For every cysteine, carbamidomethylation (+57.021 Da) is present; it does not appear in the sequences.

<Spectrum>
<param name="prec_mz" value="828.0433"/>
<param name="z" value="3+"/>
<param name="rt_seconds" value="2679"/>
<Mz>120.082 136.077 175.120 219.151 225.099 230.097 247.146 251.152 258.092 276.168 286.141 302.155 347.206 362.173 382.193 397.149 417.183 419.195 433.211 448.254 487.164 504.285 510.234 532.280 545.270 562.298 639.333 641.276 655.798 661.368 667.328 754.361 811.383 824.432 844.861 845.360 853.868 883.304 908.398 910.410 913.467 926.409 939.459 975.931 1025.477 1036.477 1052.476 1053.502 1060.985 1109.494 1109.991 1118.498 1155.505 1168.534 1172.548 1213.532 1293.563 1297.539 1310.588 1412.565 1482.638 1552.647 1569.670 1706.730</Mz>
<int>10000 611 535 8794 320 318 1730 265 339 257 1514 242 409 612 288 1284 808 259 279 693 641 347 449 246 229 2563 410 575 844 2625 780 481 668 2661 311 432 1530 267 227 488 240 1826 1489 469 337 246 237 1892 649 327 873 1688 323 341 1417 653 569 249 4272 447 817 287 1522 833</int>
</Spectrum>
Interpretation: FVDGLMIHSGDPCNDYVNTATR, probability 99%
Modifications: only the fixed ones; Formula: C105H160N30O36S2; Precursor error: +1.1 ppm; Explained intensity: 89%; Backbone bonds with an ion: 19 of 21; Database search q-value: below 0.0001; Neutral mass: 2481.108 Da; Residues the ladder does not order: F1-V2, G10-D11
What each peak is: 175.12 [y1], 276.17 [y2], 347.21 [y3], 448.25 [y4], 562.30 [y5], 661.37 [y6], 824.43 [y7], 939.46 [y8], 1053.50 [y9], 1213.53 [y10], 1310.59 [y11], 655.80 [y11^2+], 1482.64 [y13], 1569.67 [y14], 1706.73 [y15], 853.87 [y15^2+], 910.41 [y16^2+], 975.93 [y17^2+], 1060.99 [y19^2+], 1118.50 [y20^2+], 247.15 [b2], 362.17 [b3], 419.20 [b4], 532.28 [b5], 913.47 [b8], 1172.55 [b11], 545.27 [y5-NH3], 1036.48 [y9-NH3], 1293.56 [y11-NH3], 1552.65 [y14-NH3], 844.86 [y15-H2O^2+], 845.36 [y15-NH3^2+], 1052.48 [y19-NH3^2+], 1109.49 [y20-H2O^2+], 1109.99 [y20-NH3^2+], 219.15 [a2], 504.29 [a5], 225.10 [int HS], 230.10 [int PC-CO], 251.15 [int IH], 258.09 [int PC], 286.14 [int DGL], 302.16 [int GLM], 382.19 [int MIH], 397.15 [int HSGD], 417.18 [int DGLM], 487.16 [int DPCN], 120.08 [Imm-F], 136.08 [Imm-Y]

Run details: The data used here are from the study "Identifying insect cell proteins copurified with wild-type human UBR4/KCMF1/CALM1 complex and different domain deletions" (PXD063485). Sample organism: Trichoplusia ni. Sample details: strain: High Five cells; material: purified recombinant human UBR4/KCMF1/CALM1 complex with copurified insect proteins; extract: HisTrap affinity and size-exclusion purification. The proteins were cleaved with trypsin. Spectra were recorded on Orbitrap Exploris 480 using HCD fragmentation.